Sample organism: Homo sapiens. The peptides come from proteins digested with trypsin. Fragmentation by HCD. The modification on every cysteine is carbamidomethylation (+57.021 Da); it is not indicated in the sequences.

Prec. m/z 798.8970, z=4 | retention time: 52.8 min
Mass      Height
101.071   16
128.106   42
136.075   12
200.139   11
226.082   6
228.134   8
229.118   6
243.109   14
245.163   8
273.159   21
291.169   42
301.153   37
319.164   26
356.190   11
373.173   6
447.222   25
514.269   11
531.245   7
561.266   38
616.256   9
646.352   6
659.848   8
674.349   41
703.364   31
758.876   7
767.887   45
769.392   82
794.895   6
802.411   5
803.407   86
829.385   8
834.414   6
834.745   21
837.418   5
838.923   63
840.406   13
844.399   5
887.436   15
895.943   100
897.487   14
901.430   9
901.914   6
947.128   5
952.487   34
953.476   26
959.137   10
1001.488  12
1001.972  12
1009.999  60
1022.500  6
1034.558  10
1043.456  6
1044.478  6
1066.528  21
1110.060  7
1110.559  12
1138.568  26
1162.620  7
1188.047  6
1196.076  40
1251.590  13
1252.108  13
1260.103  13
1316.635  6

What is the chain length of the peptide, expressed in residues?
The peptide has 30 residues.

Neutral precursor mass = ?
3191.559 Da, calculated as (m/z − 1.00728) × 4.

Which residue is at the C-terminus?
Arginine [R].

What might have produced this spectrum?
1. [+42.0106]-IYQNIQDGSLDLNAAESGVQHKPSAPQGGR	99%

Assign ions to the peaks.
514.27 (y5); 769.39 (y8); 897.49 (y9); 1034.56 (y10); 1162.62 (y11); 659.85 (y13++); 703.36 (y14++); 767.89 (y15++); 803.41 (y16++); 838.92 (y17++); 895.94 (y18++); 952.49 (y19++); 1010.00 (y20++); 1066.53 (y21++); 1110.06 (y22++); 1138.57 (y23++); 1196.08 (y24++); 1260.10 (y25++); 840.41 (y25+++); 1316.64 (y26++); 319.16 (b2); 447.22 (b3); 561.27 (b4); 674.35 (b5); 802.41 (b6); 758.88 (y15-H2O++); 794.90 (y16-NH3++); 887.44 (y18-NH3++); 1001.49 (y20-NH3++); 1251.59 (y25-NH3++); 301.15 (b2-H2O); 1252.11 (b23-H2O++); 128.11 (a1); 291.17 (a2); 646.35 (a5); 200.14 (internal-NI-CO); 228.13 (internal-NI); 229.12 (internal-LD); 243.11 (internal-QN); 356.19 (internal-QNI); 373.17 (internal-DGSL); 101.07 (imm. Q); 136.08 (imm. Y); 1110.56 (y22++ isotope)

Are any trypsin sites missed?
Zero.

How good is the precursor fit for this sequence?
The calculated m/z comes out at 798.8972, for an error of -0.2 ppm.